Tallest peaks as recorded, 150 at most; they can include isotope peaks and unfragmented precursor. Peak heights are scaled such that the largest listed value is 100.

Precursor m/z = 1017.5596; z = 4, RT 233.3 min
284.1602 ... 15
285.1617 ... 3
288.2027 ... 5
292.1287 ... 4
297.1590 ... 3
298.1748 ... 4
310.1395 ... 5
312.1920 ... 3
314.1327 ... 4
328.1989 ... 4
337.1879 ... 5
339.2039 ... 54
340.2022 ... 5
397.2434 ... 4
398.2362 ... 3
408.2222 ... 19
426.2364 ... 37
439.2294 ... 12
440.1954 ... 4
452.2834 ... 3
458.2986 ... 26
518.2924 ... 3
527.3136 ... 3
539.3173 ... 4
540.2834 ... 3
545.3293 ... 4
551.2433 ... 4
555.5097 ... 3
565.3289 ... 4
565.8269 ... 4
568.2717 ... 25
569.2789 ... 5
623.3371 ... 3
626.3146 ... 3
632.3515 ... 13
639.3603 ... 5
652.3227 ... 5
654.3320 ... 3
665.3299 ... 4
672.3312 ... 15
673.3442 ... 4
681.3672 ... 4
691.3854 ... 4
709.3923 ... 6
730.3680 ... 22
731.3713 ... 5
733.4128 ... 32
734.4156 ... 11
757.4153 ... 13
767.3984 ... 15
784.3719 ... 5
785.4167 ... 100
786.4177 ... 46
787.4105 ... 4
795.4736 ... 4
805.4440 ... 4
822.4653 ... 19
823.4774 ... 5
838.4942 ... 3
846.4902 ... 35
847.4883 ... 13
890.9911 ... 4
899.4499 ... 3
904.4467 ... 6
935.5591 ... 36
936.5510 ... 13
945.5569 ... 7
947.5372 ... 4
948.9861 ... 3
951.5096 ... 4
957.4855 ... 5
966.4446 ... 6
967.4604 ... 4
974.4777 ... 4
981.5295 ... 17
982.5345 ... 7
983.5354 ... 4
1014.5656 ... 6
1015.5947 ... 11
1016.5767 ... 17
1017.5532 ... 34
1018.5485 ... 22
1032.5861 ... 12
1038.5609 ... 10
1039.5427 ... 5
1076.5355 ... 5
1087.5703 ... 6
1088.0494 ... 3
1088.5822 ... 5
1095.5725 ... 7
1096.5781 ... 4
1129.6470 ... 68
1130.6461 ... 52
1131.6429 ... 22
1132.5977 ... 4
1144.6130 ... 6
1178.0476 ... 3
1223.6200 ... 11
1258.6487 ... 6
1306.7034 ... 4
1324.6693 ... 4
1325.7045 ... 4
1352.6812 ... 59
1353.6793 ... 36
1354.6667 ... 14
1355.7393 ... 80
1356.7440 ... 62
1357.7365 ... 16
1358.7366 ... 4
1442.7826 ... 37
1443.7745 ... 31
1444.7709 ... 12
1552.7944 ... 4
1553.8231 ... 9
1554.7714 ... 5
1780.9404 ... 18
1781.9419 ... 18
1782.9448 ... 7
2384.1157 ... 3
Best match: ERESGLLPVGGQEPPAAATSLLLPIQSPEPSVITSSPLTK (confidence 99%)
Modifications: none; Chemical formula: C180H300N46O60; Precursor error: +6.3 ppm; Matched intensity: 77%; Bonds covered: 20 of 39; Protein match: mRNA-decapping enzyme 1B (DCP1B, Q8IZD4); Position in protein: 540-579; Order not fixed by the main ion series: E1-L6, P8-V9, P14-S20, P24-Q26, P28-E29, P37-K40
Peak identities:
m/z 284.1602: PSV internal
m/z 285.1617: PSV internal iso1
m/z 298.1748: SPL internal
m/z 312.1920: PLT internal
m/z 314.1327: SPE internal
m/z 337.1879: PPAA internal
m/z 339.2039: PIQ internal
m/z 397.2434: PSVI internal
m/z 408.2222: PPAAA internal
m/z 426.2364: PIQS internal
m/z 439.2294: PVGGQ internal
m/z 452.2834: LPIQ internal
m/z 458.2986: y4
m/z 527.3136: y5-H2O
m/z 545.3293: y5
m/z 565.3289: y11(2+)
m/z 565.8269: y11(2+) iso1
m/z 568.2717: PVGGQE internal
m/z 569.2789: PVGGQE internal iso1
m/z 623.3371: PEPSVI internal
m/z 632.3515: y6
m/z 654.3320: b6-H2O
m/z 672.3312: b6
m/z 733.4128: y7
m/z 734.4156: y7 iso1
m/z 757.4153: a7
m/z 767.3984: b7-H2O
m/z 785.4167: b7
m/z 786.4177: b7 iso1
m/z 846.4902: y8
m/z 847.4883: y8 iso1
m/z 890.9911: y17(2+)
m/z 945.5569: y9
m/z 947.5372: y18(2+)
m/z 974.4777: b20(2+)
m/z 981.5295: b9
m/z 982.5345: b9 iso1
m/z 983.5354: b9 iso2
m/z 1014.5656: y10-H2O
m/z 1017.5532: precursor(4+)
m/z 1032.5861: y10
m/z 1038.5609: b10
m/z 1087.5703: b22(2+)
m/z 1095.5725: b11
m/z 1096.5781: b11 iso1
m/z 1129.6470: y11
m/z 1130.6461: y11 iso1
m/z 1131.6429: y11 iso2
m/z 1223.6200: b12
m/z 1352.6812: b13
m/z 1353.6793: b13 iso1
m/z 1355.7393: y13
m/z 1356.7440: y13 iso1
m/z 1357.7365: y13 iso2
m/z 1358.7366: y13 iso3
m/z 1442.7826: y14
m/z 1443.7745: y14 iso1
m/z 1444.7709: y14 iso2
m/z 1552.7944: y15-H2O
m/z 1553.8231: y15-NH3
m/z 1780.9404: y17
m/z 1781.9419: y17 iso1
m/z 1782.9448: y17 iso2

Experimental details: The sample was obtained from Homo sapiens. Sample conditions: material: cell line; strain: OVCAR3. Digested with trypsin. Fragmentation was carried out by HCD.